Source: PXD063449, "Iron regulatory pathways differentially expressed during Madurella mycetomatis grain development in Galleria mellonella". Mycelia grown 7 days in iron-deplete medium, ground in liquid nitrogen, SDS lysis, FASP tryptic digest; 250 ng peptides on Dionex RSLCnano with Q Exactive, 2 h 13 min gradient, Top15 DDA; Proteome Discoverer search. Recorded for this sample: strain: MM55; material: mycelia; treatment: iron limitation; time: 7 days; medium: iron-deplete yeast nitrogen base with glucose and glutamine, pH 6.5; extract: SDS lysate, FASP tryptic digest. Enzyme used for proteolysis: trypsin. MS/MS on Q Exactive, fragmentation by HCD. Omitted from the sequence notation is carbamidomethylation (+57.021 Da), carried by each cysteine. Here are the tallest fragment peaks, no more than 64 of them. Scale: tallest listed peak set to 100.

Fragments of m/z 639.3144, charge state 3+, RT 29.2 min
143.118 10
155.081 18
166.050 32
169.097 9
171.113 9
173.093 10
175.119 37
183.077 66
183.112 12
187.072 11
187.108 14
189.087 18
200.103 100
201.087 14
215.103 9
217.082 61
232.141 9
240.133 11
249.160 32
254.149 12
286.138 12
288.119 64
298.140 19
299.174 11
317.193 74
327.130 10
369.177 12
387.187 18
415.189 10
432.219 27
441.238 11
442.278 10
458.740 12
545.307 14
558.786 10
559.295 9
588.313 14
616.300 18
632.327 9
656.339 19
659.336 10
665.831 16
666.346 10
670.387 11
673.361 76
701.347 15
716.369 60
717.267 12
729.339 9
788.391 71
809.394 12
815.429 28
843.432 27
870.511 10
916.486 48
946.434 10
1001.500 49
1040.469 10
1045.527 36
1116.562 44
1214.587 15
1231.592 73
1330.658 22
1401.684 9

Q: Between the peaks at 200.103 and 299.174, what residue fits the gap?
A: That is a gap of 99.071, so it matches valine (V) (residue mass 99.068).

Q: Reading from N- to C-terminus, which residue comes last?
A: Arginine, R.

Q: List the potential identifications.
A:
1. AQVSEAVDAEKDQLDAAR: almost certain, 99%

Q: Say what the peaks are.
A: 175.119: y(1) | 317.193: y(3) | 432.219: y(4) | 545.307: y(5) | 673.361: y(6) | 788.391: y(7) | 916.486: y(8) | 458.740: y(8)^2 | 1045.527: y(9) | 1116.562: y(10) | 558.786: y(10)^2 | 1231.592: y(11) | 616.300: y(11)^2 | 1330.658: y(12) | 665.831: y(12)^2 | 1401.684: y(13) | 701.347: y(13)^2 | 809.394: y(15)^2 | 200.103: b(2) | 299.174: b(3) | 415.189: y(4)-NH3 | 656.339: y(6)-NH3 | 183.077: b(2)-NH3 | 369.177: b(4)-NH3 | 143.118: AV-CO internal | 169.097: VS-H2O internal | 171.113: AV internal | 173.093: EA-CO internal | 187.072: DA internal | 187.108: VS internal | 189.087: SE-CO internal | 201.087: EA internal | 215.103: VD internal | 217.082: SE internal | 286.138: AVD internal | 288.119: SEA internal | 387.187: VSEA internal